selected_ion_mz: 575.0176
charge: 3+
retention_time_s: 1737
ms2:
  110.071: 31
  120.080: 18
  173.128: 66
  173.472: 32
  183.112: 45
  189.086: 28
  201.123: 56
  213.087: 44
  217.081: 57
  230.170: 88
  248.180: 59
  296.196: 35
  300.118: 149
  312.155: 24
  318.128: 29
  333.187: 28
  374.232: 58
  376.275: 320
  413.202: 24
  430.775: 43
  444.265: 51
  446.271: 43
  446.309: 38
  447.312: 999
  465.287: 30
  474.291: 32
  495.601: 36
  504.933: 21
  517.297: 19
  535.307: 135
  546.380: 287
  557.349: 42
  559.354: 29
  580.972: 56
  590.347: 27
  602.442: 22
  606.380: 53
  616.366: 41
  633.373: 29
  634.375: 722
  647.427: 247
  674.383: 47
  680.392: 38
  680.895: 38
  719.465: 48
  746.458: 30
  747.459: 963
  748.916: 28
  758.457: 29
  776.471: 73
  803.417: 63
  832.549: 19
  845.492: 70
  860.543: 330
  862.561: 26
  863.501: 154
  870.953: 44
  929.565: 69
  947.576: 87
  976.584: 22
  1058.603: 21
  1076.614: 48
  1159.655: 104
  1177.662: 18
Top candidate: [TMT6plex]-FGTVIISETVAK[TMT6plex]
Match probability: 0.99
Monoisotopic mass: 1722.0333 Da | Precursor mass error: -1.4 ppm | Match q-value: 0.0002 | Source protein: thioredoxin-disulfide reductase (NADPH) (CTHT_0059240, G0SD78) | Location: 440-451 | Organism: Chaetomium thermophilum | Measured neutral mass: 1722.031 Da
Peak identities:
m/z 447.31: y2
m/z 747.46: b5
m/z 634.38: b4
m/z 860.54: b6
m/z 376.28: y1
m/z 546.38: y3
m/z 647.43: y4
m/z 863.50: y6
m/z 300.12: internal SET-H2O
m/z 535.31: b3
m/z 1159.66: b9-H2O
m/z 230.17: whole tag
m/z 947.58: b7
m/z 776.47: y5
m/z 845.49: y6-H2O
m/z 929.57: b7-H2O
m/z 173.13: internal TV-CO
m/z 217.08: internal SE
m/z 201.12: internal TV
m/z 606.38: a4
m/z 719.47: a5
m/z 1076.61: b8
m/z 183.11: internal TV-H2O
m/z 616.37: b4-H2O
m/z 758.46: y5-H2O
m/z 318.13: internal SET
m/z 189.09: internal SE-CO
m/z 976.58: y7
m/z 1058.60: b8-H2O
m/z 517.30: b3-H2O
m/z 832.55: a6
m/z 120.08: Imm-F
m/z 1177.66: b9

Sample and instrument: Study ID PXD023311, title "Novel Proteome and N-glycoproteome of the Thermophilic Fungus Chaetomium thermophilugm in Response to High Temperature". Species sampled: Thermochaetoides thermophila. Recorded for this sample: strain: CGMCC 3.17990; material: mycelium; medium: CCM medium; time: 3 days growth; temperature: 30, 50 and 55 °C mixed in one TMT set; fraction: 15. Proteolytic enzyme: trypsin. MS/MS on Q Exactive Plus, fragmentation by HCD.